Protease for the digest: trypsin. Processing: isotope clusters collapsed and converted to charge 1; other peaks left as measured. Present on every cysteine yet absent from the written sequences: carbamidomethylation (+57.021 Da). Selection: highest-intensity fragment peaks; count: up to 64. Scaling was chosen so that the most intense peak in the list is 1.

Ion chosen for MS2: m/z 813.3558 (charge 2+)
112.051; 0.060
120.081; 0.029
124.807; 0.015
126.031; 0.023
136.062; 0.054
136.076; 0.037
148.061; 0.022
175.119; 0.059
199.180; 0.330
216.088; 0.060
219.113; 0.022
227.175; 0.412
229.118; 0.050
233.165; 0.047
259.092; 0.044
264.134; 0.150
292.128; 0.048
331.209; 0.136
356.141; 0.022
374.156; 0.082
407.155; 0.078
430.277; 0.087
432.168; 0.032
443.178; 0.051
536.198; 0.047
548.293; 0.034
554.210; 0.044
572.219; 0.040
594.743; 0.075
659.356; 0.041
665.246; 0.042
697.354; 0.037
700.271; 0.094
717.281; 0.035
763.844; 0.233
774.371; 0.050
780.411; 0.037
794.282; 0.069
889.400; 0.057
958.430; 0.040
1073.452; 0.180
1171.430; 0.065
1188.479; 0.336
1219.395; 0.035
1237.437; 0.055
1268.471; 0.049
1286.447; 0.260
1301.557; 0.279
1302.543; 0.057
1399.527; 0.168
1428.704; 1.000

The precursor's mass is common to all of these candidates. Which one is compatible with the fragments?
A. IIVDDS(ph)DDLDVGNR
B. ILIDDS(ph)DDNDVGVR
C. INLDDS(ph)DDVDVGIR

B (ILIDDS(ph)DDNDVGVR).

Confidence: 99%
Ion assignments: 175.119 -> y1; 199.180 -> a2; 227.175 -> b2; 229.118 -> internal ID; 331.209 -> y3; 430.277 -> y4; 594.743 -> y11-H3PO4 2+; 700.271 -> y12 2+; 774.371 -> y7; 889.400 -> y8; 958.430 -> y9-H3PO4; 1073.452 -> y10-H3PO4; 1171.430 -> y10; 1188.479 -> y11-H3PO4; 1286.447 -> y11; 1301.557 -> y12-H3PO4; 1399.527 -> y12